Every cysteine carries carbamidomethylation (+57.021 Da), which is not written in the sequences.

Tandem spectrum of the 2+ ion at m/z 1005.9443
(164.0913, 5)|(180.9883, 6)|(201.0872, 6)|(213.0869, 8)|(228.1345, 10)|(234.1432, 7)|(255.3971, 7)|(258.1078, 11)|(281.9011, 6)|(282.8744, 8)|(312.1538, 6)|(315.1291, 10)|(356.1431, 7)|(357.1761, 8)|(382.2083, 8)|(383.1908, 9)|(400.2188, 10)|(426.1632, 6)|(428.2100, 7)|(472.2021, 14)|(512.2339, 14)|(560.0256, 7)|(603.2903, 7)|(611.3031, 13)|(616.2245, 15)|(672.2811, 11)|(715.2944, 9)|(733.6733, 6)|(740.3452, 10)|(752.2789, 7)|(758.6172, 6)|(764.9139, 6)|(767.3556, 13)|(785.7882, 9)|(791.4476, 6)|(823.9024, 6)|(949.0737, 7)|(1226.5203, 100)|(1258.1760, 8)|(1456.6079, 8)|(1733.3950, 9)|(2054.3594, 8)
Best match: AEGGLEDIPEEMEVDYSK (confidence 99%)
PTMs: none; Formula: C85H131N19O35S; Matched intensity: 59%; Bond coverage: 10 of 17; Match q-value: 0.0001; Protein: U4/U6 small nuclear ribonucleoprotein Prp31 (PRPF31, A0A671XIM9); Location: 40-57; Organism: Sparus aurata; Measured neutral mass: 2009.874 Da; Order not shown by the fragments: A1-E2, E6-D7, P9-M12, D15-Y16, S17-K18
What each peak is: y10 = 1226.5203; internal PEEME = 616.2245; y4 = 512.2339; y5 = 611.3031; b8-H2O = 767.3556; b7 = 672.2811; b3 = 258.1078; internal GGL = 228.1345; b4 = 315.1291; y6 = 740.3452; a5 = 400.2188; internal PEEMEV = 715.2944; internal EGGL = 357.1761; internal PEE = 356.1431; y2 = 234.1432; b5 = 428.2100; b2 = 201.0872

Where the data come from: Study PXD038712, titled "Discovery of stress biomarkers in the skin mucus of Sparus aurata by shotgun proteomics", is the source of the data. The sample derives from Sparus aurata. Sample conditions: material: skin mucus; treatment: hypoxia. The protease here was trypsin. What were the spectra measured on? Q Exactive.